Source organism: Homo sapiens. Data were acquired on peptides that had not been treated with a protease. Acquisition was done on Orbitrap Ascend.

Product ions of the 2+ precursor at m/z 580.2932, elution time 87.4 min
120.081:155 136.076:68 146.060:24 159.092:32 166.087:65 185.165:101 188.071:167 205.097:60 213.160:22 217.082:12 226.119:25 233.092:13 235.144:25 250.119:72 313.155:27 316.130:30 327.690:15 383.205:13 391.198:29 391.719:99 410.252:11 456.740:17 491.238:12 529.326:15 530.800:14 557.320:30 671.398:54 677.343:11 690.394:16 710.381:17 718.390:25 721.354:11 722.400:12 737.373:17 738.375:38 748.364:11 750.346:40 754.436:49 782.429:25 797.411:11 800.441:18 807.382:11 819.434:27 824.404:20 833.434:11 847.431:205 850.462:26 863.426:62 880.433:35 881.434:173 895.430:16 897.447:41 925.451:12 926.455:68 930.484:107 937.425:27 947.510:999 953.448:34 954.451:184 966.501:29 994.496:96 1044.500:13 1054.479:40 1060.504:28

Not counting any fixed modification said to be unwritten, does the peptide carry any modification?
The answer is no.

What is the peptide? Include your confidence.
VYERAVEFF
Est. probability: 99%
Lower-ranked matches: none

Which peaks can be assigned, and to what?
120.081 (immonium F), 136.076 (immonium Y), 166.087 (y1), 235.144 (a2), 313.155 (y2), 690.394 (a6), 718.390 (b6), 819.434 (a7), 847.431 (b7), 897.447 (y7), 966.501 (a8), 994.496 (b8), 1060.504 (y8)
Looks chimeric with: NYGRVFSEW (2+), giving 205.097 (y1), 491.238 (b4), 737.373 (b6), 824.404 (b7), 880.433 (y7), 953.448 (b8)